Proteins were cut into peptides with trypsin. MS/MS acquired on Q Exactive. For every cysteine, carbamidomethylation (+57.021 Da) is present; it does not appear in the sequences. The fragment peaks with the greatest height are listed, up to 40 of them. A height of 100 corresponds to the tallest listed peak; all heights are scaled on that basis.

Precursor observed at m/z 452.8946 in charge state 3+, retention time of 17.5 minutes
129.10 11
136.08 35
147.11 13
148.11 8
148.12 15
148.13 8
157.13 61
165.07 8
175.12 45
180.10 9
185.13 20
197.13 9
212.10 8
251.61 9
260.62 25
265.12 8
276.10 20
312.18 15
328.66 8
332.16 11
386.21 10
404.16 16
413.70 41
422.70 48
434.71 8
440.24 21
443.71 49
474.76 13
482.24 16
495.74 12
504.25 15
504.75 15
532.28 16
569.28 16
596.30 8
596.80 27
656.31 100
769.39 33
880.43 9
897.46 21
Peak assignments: [(175.12, "y1"), (312.18, "y2"), (440.24, "y3"), (569.28, "y4"), (656.31, "y5"), (328.66, "y5++"), (769.39, "y6"), (897.46, "y7"), (185.13, "b2"), (332.16, "b3"), (880.43, "y7-NH3"), (504.25, "y8-H2O++"), (504.75, "y8-NH3++"), (157.13, "a2"), (276.10, "int. M[Oxidation]Q"), (404.16, "int. M[Oxidation]QQ")]
Best candidate: ALM[Oxidation]QQISEQHR (very high, 99%)
PTMs: oxidation on M3
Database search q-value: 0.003
Measured neutral mass: 1355.662 Da